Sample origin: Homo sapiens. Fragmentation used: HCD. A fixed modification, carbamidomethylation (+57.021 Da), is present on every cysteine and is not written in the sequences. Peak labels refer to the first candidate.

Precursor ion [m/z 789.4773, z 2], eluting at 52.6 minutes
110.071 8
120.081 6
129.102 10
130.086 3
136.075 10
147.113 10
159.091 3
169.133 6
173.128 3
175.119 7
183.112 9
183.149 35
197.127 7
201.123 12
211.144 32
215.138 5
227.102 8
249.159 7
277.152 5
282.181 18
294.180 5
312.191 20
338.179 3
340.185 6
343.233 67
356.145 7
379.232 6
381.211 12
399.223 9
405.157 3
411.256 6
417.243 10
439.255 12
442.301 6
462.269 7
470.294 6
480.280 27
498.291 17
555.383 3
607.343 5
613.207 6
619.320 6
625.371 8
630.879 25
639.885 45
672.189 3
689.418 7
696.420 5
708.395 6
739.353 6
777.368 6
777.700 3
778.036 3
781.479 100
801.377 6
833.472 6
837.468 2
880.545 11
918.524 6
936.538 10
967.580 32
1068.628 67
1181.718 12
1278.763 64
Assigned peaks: 781.479 (y7), 1068.628 (y10), 343.233 (y3), 1278.763 (y12), 639.885 (y12 2+), 183.149 (PL-CO internal), 211.144 (PL internal), 967.580 (y9), 630.879 (y12-H2O 2+), 312.191 (PLT internal), 282.181 (b3-H2O), 498.291 (PLTSV internal), 201.123 (b2), 439.255 (VPEL internal), 1181.718 (y11), 880.545 (y8), 147.113 (y1), 129.102 (y1-H2O), 399.223 (PLTS internal), 183.112 (b2-H2O), 227.102 (PE internal), 197.127 (VP internal), 689.418 (y13 2+), 340.185 (PEL internal), 169.133 (VP-CO internal), 442.301 (y4), 411.256 (VPLT internal), 379.232 (b4-H2O), 215.138 (LT internal), 294.180 (PLT-H2O internal), 555.383 (y5), 130.086 (y1-NH3), 173.128 (a2)
Suggested sequence: ISVPLTSVPELVPVK
Assignment confidence: 0.99
Modified residues: none | Calculated monoisotopic mass: 1576.9440 Da | Error: -2.5 ppm | Share of listed intensity explained: 76% | Protein match: Vascular endothelial growth factor D (VEGFD, O43915) | Position in protein: 168-182 | Order not fixed by the main ion series: I1-S2, P9-E10, P13-V14